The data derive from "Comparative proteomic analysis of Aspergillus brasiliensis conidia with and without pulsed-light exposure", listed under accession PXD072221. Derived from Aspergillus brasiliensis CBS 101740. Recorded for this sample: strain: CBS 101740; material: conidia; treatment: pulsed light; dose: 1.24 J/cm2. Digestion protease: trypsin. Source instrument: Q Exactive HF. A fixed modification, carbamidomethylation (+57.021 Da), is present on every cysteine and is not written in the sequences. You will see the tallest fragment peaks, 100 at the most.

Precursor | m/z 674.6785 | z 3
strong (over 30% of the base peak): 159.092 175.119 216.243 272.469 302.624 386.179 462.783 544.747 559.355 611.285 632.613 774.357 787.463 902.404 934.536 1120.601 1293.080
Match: DRNPQYQWFLDTLGLR
Confidence in the match: very high
Modified residues: none
Chemical formula: C92H136N26O26
Precursor error: +0.9 ppm
Explained intensity: 74%
Bond coverage: 8 of 15
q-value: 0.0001
Neutral mass: 2021.014 Da
Peak labels: {"imm(W)": 159.092, "y1": 175.119, "b3": 386.179, "b8²⁺": 544.747, "y5": 559.355, "b5": 611.285, "b6": 774.357, "y7": 787.463, "b7": 902.404, "y8": 934.536, "y9": 1120.601}